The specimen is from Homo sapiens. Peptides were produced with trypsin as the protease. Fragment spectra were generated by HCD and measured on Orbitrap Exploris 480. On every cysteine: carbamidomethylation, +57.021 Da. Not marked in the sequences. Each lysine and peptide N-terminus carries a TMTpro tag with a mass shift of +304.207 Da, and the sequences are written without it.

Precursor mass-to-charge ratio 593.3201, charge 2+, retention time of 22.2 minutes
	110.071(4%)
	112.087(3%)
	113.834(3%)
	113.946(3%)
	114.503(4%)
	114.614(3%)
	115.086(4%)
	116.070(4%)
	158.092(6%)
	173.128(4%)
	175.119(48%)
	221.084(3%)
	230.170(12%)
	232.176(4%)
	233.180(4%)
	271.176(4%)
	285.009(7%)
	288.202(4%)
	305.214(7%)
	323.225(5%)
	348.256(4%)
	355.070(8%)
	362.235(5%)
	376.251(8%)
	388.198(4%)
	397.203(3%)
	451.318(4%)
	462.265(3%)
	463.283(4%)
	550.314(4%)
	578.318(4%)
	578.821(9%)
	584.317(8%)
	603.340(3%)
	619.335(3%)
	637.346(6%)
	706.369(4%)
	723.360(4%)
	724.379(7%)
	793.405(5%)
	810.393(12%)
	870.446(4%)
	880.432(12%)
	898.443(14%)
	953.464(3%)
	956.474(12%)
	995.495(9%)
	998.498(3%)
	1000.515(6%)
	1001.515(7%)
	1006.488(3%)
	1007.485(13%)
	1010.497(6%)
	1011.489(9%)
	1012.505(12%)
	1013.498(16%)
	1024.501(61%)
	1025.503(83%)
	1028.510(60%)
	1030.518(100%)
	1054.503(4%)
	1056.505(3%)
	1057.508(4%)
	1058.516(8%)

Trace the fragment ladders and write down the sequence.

Converting the precursor at m/z 593.3201 (2+) to neutral mass gives 1184.626 Da.

y series, read from the C-terminus, starting from water plus a proton (19.018):
y1 175.119: +156.101 = R
y2 288.202: +113.083 = L/I
y4 462.265: +174.063 = possibly S + S
y? 723.360: +261.095 = possibly C(+57.02) + T, or F + N, or M(+15.99) + N
y? 810.393: +87.033 = S
Between the last y ion and the whole peptide (MH+): 375.24 = A with the terminal +304.21

b-ion series, N-terminus onward, starting at 1.007 (a proton):
b1 376.251: +375.244 = A with the terminal +304.21
b2 463.283: +87.032 = S
b3 550.314: +87.031 = S
b4 637.346: +87.032 = S
b5 724.379: +87.033 = S
b7 898.443: +174.064 = possibly S + S
How far from the last b ion to MH+ minus water? 269.18 = possibly L/I + R

Result: ASSSS{174.064}LR, incomplete where a mass is shown. L stands for leucine or isoleucine, which have the same mass.

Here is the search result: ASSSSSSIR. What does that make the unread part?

174.064: SS, 174.064 by calculation
Total: 1184.632 Da calculated, 1184.626 Da from the precursor.

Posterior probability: 99%
Labelled peaks:
m/z 112.09: Imm-R-NH3
m/z 158.09: y1-NH3
m/z 175.12: y1
m/z 271.18: y2-NH3
m/z 288.20: y2
m/z 305.21: intact tag
m/z 348.26: a1
m/z 376.25: b1
m/z 462.27: y4
m/z 463.28: b2
m/z 550.31: b3
m/z 584.32: precursor-H2O^2+
m/z 619.34: b4-H2O
m/z 637.35: b4
m/z 706.37: b5-H2O
m/z 723.36: y7
m/z 724.38: b5
m/z 793.41: b6-H2O
m/z 810.39: y8
m/z 870.45: a7
m/z 880.43: b7-H2O
m/z 898.44: b7